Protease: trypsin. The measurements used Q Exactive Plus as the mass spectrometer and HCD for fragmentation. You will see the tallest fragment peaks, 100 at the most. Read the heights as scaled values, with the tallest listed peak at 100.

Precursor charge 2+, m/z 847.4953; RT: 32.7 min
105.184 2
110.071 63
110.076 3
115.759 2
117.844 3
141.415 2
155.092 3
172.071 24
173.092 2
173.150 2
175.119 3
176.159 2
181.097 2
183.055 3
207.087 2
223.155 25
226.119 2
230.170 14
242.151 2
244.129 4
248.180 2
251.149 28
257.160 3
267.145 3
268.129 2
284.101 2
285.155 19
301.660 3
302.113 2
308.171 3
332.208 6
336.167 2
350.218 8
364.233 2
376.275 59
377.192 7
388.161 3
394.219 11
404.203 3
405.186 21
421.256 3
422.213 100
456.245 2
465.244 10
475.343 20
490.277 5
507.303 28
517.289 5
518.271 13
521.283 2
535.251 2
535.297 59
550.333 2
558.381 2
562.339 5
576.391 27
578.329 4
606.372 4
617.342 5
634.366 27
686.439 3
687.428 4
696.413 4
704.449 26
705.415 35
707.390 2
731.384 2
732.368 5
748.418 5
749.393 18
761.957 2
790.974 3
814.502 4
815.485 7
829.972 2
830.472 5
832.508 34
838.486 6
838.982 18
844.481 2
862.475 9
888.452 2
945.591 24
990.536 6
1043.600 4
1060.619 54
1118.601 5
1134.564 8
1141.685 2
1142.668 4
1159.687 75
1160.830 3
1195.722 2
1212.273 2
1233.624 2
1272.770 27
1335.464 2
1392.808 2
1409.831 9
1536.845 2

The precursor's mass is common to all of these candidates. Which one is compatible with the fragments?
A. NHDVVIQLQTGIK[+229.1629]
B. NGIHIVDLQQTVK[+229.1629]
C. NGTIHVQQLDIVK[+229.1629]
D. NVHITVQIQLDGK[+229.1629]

It is B, NGIHIVDLQQTVK[+229.1629]. Matched b and y ions stand at 1 for A, 21 for B, 4 for C and 2 for D.

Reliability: 99%
Labelled peaks: 110.07 immonium H, 172.07 b2+, 223.16 internal IH-CO, 230.17 tag ion, 242.15 internal LQ, 251.15 internal IH, 257.16 a3+, 267.15 b3-H2O+, 268.13 b3-NH3+, 285.16 b3+, 308.17 internal GIH, 350.22 internal HIV, 364.23 internal IHI, 376.28 y1+, 394.22 a4+, 404.20 b4-H2O+, 405.19 b4-NH3+, 421.26 internal GIHI, 422.21 b4+, 456.25 internal VDLQ, 465.24 internal HIVD, 475.34 y2+, 507.30 a5+, 517.29 b5-H2O+, 518.27 b5-NH3+, 535.30 b5+, 558.38 y3-H2O+, 576.39 y3+, 606.37 a6+, 617.34 b6-NH3+, 634.37 b6+, 686.44 y4-H2O+, 687.43 y4-NH3+, 696.41 y10-H2O++, 704.45 y4+, 705.42 y10++, 731.38 b7-H2O+, 732.37 b7-NH3+, 749.39 b7+, 761.96 y11++, 814.50 y5-H2O+, 815.49 y5-NH3+, 832.51 y5+, 838.49 parent-H2O++, 838.98 parent-NH3++, 862.48 b8+, 945.59 y6+, 990.54 b9+, 1043.60 y7-NH3+, 1060.62 y7+, 1118.60 b10+, 1141.69 y8-H2O+, 1142.67 y8-NH3+, 1159.69 y8+, 1272.77 y9+, 1392.81 y10-NH3+, 1409.83 y10+